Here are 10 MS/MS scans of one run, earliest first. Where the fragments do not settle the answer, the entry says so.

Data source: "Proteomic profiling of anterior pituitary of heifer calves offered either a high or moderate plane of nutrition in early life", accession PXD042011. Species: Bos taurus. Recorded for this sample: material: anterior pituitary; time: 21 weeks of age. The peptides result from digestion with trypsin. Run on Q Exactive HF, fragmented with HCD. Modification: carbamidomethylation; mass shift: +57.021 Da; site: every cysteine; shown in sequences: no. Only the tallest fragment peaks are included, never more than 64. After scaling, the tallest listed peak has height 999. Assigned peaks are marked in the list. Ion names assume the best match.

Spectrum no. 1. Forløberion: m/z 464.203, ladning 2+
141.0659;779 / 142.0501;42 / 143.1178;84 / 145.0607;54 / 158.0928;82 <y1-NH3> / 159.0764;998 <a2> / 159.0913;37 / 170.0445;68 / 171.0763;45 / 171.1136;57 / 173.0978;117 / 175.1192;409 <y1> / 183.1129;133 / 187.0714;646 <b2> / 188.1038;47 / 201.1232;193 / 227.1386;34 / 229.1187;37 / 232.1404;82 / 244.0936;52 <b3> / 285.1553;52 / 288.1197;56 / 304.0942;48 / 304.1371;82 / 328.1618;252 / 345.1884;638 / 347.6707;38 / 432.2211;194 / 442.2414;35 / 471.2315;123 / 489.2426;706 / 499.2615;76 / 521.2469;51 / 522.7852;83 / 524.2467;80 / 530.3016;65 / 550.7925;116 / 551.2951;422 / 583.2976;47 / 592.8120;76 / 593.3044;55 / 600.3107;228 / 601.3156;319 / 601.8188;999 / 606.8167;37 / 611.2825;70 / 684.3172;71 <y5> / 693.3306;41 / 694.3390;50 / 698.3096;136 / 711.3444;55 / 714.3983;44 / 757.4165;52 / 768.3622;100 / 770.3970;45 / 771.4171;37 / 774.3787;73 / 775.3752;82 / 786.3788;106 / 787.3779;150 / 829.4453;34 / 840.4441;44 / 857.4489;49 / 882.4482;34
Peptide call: DAGVYSCR
ID confidence: leaning

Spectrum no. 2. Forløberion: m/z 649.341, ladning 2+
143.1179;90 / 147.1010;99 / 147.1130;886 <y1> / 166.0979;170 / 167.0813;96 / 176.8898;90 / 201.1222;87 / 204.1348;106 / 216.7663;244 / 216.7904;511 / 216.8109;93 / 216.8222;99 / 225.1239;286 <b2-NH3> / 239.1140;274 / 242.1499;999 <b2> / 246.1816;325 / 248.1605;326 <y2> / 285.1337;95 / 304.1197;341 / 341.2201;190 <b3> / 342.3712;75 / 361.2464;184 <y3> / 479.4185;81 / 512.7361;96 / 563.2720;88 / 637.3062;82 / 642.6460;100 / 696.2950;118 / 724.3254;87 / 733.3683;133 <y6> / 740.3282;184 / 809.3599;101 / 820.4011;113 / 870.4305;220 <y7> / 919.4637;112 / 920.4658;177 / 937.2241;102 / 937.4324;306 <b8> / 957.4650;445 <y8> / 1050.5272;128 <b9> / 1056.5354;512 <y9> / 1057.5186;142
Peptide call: LQVSHQEDITK
ID confidence: confident
Molecular formula: C55H92N16O20
Cleavages seen: 7 of 10
Protein: Inositol monophosphatase 1 (IMPA1, P20456)

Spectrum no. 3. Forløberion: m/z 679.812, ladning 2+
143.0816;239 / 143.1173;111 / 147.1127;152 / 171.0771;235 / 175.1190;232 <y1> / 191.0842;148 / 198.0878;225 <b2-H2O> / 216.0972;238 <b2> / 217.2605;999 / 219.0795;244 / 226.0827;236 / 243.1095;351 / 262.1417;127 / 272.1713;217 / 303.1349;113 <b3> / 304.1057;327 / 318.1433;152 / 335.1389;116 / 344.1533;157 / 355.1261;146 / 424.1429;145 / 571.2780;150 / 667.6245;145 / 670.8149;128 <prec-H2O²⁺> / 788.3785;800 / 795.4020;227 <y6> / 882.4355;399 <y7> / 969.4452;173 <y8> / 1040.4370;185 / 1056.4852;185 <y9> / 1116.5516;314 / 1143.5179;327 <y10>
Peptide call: QSSSSSYTNELR
ID confidence: confident
Molecular formula: C54H87N17O24
Cleavages seen: 6 of 11
Protein: LIM domain and actin binding 1 (LIMA1, E1BDU8)

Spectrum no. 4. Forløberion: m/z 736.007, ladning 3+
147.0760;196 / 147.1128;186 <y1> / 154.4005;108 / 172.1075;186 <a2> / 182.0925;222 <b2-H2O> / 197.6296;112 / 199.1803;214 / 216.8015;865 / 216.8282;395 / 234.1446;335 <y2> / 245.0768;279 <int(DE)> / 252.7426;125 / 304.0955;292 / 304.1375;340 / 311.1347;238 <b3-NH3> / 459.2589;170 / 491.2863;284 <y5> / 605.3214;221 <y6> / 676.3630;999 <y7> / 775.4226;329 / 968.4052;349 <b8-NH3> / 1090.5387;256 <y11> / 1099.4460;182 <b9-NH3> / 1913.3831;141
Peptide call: QAQQERDEMADEVANGSLSK
ID confidence: fairly confident
Molecular formula: C87H144N28O37S
Cleavages seen: 6 of 19
Protein: Myosin heavy chain 14 (MYH14, A0AAA9S4Q7)

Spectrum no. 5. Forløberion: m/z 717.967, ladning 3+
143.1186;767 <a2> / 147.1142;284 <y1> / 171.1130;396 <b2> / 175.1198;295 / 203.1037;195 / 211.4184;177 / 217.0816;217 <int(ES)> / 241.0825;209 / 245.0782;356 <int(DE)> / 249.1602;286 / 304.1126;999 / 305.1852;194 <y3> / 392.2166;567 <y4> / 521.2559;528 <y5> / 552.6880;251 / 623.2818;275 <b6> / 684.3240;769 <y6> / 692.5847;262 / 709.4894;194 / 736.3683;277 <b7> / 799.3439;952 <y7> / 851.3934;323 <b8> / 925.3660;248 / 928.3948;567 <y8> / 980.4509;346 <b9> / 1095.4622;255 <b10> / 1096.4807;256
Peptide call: GLGEHELDEDEEDYESSAK
ID confidence: confident
Molecular formula: C88H130N22O41
Cleavages seen: 13 of 18
Protein: Leucyl-cystinyl aminopeptidase (LNPEP, A0A3Q1MG97)

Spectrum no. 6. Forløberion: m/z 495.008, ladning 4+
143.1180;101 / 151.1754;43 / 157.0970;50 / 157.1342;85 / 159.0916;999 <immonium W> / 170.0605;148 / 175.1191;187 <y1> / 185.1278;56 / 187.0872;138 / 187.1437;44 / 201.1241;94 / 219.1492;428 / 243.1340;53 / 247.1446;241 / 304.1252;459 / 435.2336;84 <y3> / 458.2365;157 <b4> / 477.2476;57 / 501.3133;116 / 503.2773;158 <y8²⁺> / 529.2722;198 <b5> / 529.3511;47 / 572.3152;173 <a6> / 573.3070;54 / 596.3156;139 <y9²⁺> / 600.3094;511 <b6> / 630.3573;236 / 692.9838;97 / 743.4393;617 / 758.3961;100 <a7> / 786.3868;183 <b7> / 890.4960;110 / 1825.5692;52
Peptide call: SRVDAAWWAETLRPYR
ID confidence: fairly confident
Molecular formula: C90H133N27O24
Cleavages seen: 7 of 15
Protein: p125 (XPC, E1BDJ1)

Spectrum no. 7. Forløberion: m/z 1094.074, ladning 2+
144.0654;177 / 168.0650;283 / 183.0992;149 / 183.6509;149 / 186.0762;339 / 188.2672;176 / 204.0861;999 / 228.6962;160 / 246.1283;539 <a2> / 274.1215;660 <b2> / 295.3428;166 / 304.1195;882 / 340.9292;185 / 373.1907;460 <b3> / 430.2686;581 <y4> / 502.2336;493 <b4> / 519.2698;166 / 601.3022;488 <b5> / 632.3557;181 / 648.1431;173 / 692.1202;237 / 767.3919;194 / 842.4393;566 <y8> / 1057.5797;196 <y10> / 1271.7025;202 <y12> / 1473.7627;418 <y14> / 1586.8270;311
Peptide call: CIVEVISDTLSKPSPMPVSK
ID confidence: fairly confident
Molecular formula: C95H163N23O31S2
Cleavages seen: 9 of 19
Protein: Chromogranin-A (CHGA, P05059)

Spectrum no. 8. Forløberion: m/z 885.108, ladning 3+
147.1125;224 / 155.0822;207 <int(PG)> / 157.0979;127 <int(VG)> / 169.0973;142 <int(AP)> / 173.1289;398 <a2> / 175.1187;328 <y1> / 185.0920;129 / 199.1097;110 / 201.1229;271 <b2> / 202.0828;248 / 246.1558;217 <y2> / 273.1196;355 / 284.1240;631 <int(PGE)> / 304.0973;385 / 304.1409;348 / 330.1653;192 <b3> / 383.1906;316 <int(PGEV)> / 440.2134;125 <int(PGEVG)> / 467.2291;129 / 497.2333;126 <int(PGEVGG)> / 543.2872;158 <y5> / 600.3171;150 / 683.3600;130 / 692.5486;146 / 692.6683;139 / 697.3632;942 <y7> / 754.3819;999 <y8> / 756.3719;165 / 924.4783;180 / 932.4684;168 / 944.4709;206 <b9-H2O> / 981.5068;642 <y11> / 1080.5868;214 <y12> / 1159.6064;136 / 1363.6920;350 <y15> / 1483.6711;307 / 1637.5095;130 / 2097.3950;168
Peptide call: SIELDGTFVGAEAPGEVGGLGPGPAEAR
ID confidence: fairly confident
Molecular formula: C115H181N31O41
Cleavages seen: 10 of 27
Protein: Sodium/calcium exchanger 1 (SLC8A2, E1B7D0)

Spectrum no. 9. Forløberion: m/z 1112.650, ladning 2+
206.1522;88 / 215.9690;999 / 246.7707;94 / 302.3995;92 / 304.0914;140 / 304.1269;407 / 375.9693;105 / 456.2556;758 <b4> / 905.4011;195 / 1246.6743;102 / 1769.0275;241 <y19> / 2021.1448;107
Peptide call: ARLDPAALAAQLVPAPAPAAALR
ID confidence: tentative

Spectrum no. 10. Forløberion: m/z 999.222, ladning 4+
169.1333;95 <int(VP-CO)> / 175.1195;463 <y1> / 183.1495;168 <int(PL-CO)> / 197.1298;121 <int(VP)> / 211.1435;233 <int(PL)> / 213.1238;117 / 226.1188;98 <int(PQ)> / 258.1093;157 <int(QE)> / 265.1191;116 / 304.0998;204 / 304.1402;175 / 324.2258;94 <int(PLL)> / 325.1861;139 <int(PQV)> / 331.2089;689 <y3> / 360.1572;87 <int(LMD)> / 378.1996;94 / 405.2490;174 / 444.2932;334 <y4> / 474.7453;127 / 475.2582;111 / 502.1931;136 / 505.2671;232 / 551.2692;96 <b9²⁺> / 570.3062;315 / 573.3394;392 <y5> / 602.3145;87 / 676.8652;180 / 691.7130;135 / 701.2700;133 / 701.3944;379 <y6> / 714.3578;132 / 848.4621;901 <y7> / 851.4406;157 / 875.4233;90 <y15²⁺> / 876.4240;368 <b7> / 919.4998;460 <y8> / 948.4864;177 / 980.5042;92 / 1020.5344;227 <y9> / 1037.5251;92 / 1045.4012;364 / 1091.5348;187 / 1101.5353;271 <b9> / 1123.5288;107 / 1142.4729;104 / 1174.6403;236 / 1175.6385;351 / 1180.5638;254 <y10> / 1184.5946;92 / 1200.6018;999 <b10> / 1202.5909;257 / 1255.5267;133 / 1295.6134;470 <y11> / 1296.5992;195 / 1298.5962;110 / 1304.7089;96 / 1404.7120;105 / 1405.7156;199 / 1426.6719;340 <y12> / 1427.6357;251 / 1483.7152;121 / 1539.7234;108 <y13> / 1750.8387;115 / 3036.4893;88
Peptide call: YGELLHYPQVPGSASEGDSQEPLLMDCTAFQELGVR
ID confidence: fairly confident
Molecular formula: C174H265N45O59S2
Cleavages seen: 16 of 35
Protein: FRAS1-related extracellular matrix protein 2 (FREM2, F1MFH3)